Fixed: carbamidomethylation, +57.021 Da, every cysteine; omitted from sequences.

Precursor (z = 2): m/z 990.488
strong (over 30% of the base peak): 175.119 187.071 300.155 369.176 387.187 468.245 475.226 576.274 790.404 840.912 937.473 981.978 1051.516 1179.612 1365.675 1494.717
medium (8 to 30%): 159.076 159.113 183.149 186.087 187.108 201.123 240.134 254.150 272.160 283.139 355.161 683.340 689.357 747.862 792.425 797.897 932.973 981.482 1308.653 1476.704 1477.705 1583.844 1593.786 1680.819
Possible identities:
1. DALSVEGEKNFTLTGQDR | 99%
PTMs: none
Formula: C83H134N24O32
Calculated monoisotopic mass: 1978.9596 Da
Explained intensity: 90%
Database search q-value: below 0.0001
Protein match: Periplasmic protein involved in polysaccharide export (VSAL_I0277, B6EPI2)
Organism: Aliivibrio salmonicida
Assigned peaks:
159.076	a2
159.113	internal-SV-CO
175.119	y1
186.087	internal-GQ
187.071	b2
187.108	internal-SV
201.123	internal-LS
272.160	a3
300.155	b3
369.176	b4-H2O
387.187	b4
468.245	b5-H2O
475.226	y4
576.274	y5
683.340	y12++
689.357	y6
747.862	y13++
790.404	y7
840.912	y15++
932.973	y17++
937.473	y8
981.482	p-H2O++
981.978	p-NH3++
1051.516	y9
1179.612	y10
1308.653	y11
1365.675	y12
1476.704	y13-H2O
1477.705	y13-H2O isotope
1494.717	y13
1593.786	y14
1680.819	y15

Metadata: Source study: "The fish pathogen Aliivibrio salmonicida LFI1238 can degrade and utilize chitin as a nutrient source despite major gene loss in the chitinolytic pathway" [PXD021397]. The biological material was derived from Aliivibrio salmonicida LFI1238. Conditions of this sample: strain: LFI1238; medium: minimal medium with 1% beta-chitin as sole carbon source; time: mid-exponential phase. The proteins were cleaved with trypsin. Instrument used: Q Exactive. Fragmentation used: HCD.